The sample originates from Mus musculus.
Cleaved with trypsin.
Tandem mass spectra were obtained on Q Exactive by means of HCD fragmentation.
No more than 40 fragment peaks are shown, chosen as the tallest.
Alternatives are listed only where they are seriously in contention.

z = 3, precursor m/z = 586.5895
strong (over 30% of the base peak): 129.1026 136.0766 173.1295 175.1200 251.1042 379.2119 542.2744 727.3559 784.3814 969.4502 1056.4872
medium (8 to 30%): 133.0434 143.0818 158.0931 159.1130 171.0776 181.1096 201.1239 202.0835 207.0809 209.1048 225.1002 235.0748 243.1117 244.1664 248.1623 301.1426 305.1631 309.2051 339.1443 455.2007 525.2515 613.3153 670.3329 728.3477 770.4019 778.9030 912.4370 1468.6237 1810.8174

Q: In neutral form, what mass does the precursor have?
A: (m/z − 1.00728) × 3 = 1756.747 Da.

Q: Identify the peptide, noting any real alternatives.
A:
1. M[Oxidation]SC[Carbamidomethyl]VAHSGGAGGGAYGFR (prob. 99%)

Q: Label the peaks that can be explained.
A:
- 133.0434: imm C(cam)
- 136.0766: imm Y
- 158.0931: y1-NH3
- 171.0776: b2-CH4SO
- 175.1200: y1
- 181.1096: internal AH-CO
- 202.0835: internal SGG
- 207.0809: a2
- 209.1048: internal AH
- 225.1002: internal HS
- 235.0748: b2
- 243.1117: internal GGAG
- 305.1631: y2-NH3
- 339.1443: internal HSGG
- 379.2119: y3
- 525.2515: y4-NH3
- 542.2744: y4
- 613.3153: y5
- 670.3329: y6
- 727.3559: y7
- 784.3814: y8
- 912.4370: y10
- 969.4502: y11
- 1056.4872: y12